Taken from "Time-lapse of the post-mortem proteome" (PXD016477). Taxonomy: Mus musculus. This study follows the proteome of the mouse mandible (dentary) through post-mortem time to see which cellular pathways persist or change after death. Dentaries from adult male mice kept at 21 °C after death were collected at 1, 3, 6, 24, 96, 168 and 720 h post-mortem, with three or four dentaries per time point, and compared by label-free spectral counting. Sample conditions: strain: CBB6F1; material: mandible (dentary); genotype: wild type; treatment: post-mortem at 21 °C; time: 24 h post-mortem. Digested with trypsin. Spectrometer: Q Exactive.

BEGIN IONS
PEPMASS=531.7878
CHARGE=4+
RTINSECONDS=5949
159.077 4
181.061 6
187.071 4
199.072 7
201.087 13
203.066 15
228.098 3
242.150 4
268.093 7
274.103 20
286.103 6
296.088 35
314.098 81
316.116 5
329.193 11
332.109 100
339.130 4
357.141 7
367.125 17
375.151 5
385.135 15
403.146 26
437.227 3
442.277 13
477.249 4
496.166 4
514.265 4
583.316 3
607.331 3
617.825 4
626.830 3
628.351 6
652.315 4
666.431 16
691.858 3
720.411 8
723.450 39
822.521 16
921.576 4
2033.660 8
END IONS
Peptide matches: {"WLHGLLPPHNSFPWIGPR": "highly likely, 90%"}
Chemical formula: C104H146N28O21
Share of listed intensity explained: 11%
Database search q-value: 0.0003
Source protein: Ameloblastin (Ambn, O55189)
Taxon: Mus musculus
Measured neutral mass: 2123.122 Da
Peptide ends: one end was not made by the enzyme
Marked peaks:
329.193	y3
437.227	b3
442.277	y4
583.316	b10 2+
607.331	b5
617.825	b11-H2O 2+
626.830	b11 2+
628.351	y5
691.858	b12-NH3 2+
720.411	b6